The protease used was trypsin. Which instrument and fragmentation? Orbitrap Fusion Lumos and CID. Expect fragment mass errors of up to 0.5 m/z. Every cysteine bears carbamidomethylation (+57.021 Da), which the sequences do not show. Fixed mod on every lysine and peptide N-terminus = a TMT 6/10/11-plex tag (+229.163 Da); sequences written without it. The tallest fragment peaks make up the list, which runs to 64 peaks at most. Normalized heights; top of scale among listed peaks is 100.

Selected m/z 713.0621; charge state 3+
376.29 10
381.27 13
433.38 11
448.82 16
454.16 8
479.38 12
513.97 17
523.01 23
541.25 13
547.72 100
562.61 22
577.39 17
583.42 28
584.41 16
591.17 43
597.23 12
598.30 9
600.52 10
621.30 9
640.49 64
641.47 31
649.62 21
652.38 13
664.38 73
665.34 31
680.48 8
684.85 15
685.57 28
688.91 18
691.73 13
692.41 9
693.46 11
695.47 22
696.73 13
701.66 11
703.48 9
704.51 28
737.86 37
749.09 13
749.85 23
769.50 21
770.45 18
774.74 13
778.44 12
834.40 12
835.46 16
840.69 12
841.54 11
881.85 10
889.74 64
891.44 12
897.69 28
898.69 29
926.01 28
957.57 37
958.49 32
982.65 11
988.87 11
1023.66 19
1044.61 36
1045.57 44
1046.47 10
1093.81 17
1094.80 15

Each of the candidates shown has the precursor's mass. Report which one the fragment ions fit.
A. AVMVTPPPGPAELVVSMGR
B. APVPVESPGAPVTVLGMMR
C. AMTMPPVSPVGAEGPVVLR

The answer is C.

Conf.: 0.99
Identified fragments:
  583.42 y5
  640.49 y6
  769.50 y7
  840.69 y8
  547.72 y11 2+
  591.17 y12 2+
  688.91 y14 2+
  737.86 y15 2+
  664.38 b4
  957.57 b7
  1044.61 b8
  649.62 b11 2+
  684.85 b12 2+
  641.47 y6 13C
  665.34 b4 13C